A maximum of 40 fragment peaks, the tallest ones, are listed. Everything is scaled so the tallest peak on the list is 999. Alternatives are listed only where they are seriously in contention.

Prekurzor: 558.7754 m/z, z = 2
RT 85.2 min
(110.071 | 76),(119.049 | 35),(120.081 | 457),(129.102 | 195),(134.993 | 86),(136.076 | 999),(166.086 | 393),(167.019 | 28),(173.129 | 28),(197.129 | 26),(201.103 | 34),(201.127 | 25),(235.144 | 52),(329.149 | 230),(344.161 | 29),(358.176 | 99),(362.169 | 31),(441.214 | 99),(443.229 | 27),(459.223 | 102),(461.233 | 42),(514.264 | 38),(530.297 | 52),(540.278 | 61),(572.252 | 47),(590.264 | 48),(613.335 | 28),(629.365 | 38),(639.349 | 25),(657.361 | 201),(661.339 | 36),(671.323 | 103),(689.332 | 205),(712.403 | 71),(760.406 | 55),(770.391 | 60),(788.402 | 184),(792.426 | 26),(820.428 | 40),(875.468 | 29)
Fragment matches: 166.086 [y(1)+], 329.149 [y(2)+], 590.264 [b(5)+], 689.332 [b(6)+], 788.402 [b(7)+], 572.252 [b(5)-H2O+], 671.323 [b(6)-H2O+], 770.391 [b(7)-H2O+], 201.103 [a(2)+], 661.339 [a(6)+], 760.406 [a(7)+], 344.161 [internal PYT-H2O], 358.176 [internal PPY], 362.169 [internal PYT], 459.223 [internal PPYT], 657.361 [internal PPYTVV], 120.081 [immonium F], 136.076 [immonium Y]
Ranking: {"MPPYTVVYF": "99%"}
Modified residues: none
Chemical formula: C56H77N9O13S
Calculated monoisotopic mass: 1115.5362 Da
Error: +0.1 ppm
Matched intensity: 75%
Protein: Glutathione S-transferase P (GSTP1, P09211)
Organism: Homo sapiens
Stretches of unproven order: M1-T5

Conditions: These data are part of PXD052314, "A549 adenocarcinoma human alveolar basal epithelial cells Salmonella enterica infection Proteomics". The study covers Escherichia coli and Homo sapiens. Recorded for this sample: strain: A549; material: cells. The samples were not digested with a protease. Instrument: Orbitrap Exploris 480 (fragmentation by HCD).